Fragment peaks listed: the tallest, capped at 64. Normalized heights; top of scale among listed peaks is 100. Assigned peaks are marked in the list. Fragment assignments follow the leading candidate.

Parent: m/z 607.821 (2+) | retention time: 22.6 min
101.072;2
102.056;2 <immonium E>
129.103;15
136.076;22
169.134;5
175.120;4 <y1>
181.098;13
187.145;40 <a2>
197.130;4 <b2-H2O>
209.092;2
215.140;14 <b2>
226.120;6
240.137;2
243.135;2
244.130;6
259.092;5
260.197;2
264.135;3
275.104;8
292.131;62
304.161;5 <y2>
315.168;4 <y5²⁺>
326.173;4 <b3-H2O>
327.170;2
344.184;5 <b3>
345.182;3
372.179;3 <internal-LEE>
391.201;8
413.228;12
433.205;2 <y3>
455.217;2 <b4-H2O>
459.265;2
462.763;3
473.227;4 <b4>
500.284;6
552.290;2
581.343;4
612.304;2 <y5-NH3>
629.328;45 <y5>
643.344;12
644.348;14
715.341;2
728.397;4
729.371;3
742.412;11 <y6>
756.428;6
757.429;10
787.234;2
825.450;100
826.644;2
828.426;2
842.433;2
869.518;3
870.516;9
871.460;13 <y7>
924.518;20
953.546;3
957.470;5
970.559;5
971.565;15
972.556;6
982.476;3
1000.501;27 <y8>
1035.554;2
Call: TLEELPVEER (confidence 0.99)
Monoisotopic mass: 1213.6190 Da | Intensity explained: 31% | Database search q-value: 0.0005 | Source protein: 4Fe-4S dicluster domain-containing protein (SAMN02745219_00917, A0A1M6DHE3) | Measured neutral mass: 1213.627 Da

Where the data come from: The sample comes from Desulfofundulus sp. TPOSR. Sample conditions: strain: TPOSR (DSM 110707); genome: GCF_011393055.1; material: cells; time: mid-exponential phase. Protease used: trypsin. MS2 spectra: HCD, acquired on Orbitrap Exploris 480.